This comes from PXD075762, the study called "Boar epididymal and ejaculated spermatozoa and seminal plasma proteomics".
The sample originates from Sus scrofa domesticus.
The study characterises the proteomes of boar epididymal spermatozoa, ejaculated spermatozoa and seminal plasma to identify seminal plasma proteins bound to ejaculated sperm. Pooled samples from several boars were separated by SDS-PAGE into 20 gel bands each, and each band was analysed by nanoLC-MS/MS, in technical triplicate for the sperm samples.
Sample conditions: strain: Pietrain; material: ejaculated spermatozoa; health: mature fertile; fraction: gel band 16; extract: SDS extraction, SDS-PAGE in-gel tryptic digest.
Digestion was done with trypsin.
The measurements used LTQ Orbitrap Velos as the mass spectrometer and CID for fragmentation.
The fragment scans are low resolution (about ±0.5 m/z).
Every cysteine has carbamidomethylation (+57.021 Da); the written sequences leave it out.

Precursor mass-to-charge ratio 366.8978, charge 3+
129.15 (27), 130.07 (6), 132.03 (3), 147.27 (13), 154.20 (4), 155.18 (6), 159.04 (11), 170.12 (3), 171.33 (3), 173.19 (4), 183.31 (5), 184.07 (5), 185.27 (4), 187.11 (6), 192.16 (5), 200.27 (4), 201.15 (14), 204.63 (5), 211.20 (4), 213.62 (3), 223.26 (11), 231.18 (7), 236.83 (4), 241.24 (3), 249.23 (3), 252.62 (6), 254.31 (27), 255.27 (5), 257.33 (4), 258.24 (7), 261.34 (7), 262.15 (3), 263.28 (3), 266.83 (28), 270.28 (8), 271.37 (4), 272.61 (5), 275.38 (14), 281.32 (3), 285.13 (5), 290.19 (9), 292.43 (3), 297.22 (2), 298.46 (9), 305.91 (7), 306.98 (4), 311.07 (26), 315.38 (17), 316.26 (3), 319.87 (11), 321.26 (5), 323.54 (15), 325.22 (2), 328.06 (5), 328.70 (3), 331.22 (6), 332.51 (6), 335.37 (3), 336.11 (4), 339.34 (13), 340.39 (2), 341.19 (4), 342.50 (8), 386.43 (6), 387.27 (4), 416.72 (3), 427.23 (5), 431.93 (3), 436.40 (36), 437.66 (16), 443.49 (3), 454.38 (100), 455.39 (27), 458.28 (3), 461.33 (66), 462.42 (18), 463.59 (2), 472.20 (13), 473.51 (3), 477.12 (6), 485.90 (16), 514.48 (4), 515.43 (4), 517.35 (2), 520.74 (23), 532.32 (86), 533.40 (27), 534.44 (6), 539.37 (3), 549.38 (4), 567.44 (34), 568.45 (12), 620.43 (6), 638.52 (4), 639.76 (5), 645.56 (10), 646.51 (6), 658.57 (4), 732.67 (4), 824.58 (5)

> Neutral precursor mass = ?
1097.672 Da, found by subtracting 1.00728 from the m/z and multiplying the difference by 3.

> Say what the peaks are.
129.15 (a1 or y1-H2O); 147.27 (y1); 159.04 (W immonium); 254.31 (b2); 266.83 (y4++); 275.38 (y2); 319.87 (b6++); 323.54 (y5++); 339.34 (a3); 436.40 (b4-H2O); 454.38 (b4); 455.39 (b4 isotope); 461.33 (y3); 462.42 (y3 isotope); 472.20 (y8++); 532.32 (y4); 533.40 (y4 isotope); 567.44 (b5); 568.45 (b5 isotope); 638.52 (b6); 645.56 (y5); 732.67 (y6); 824.58 (b7)

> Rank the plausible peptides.
RPLSLAWKK - firm, 99%

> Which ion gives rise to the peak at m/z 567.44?
m/z 567.44, ion b5, the first 5 residues (RPLSL), charge 1+.